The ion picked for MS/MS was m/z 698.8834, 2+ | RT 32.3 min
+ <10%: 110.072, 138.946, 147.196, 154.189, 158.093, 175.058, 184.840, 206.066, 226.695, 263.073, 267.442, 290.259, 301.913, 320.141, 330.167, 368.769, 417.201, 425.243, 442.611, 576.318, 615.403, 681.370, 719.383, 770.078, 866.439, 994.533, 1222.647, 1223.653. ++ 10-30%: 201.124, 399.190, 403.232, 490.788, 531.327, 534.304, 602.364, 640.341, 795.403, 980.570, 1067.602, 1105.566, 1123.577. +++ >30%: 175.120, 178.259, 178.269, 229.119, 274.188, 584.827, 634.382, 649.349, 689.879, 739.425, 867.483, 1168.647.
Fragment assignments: 175.120 [y1 +R], 274.188 [y2 +V], 403.232 [y3 +E], 531.327 [y4 +K], 602.364 [y5 +A], 739.425 [y6 +H], 867.483 [y7 +Q], 980.570 [y8 +L], 490.788 [y8++], 1067.602 [y9 +S], 534.304 [y9++], 1168.647 [y10 +T], 584.827 [y10++], 649.349 [y11++ +E], 229.119 [b2 +VE], 330.167 [b3 +T], 417.201 [b4 +S], 795.403 [b7 +LQH], 866.439 [b8 +A], 994.533 [b9 +K], 1123.577 [b10 +E], 1222.647 [b11 +V], 158.093 [y1-NH3], 425.243 [y7-H2O++], 576.318 [y10-NH3++], 399.190 [b4-H2O], 1105.566 [b10-H2O], 201.124 [a2], 689.879 [parent-H2O++], 110.072 [imm H], 1223.653 [b11 iso1]
Best hit: VETSLQHAKEVR, very high
Mods: none
Molecular formula: C59H101N19O20
Bond coverage: 11 of 11
Measured neutral mass: 1395.752 Da

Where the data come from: Species sampled: Rhizobium etli CFN 42. Peptides were produced with trypsin as the protease. Tandem mass spectra were obtained on LTQ by means of HCD fragmentation.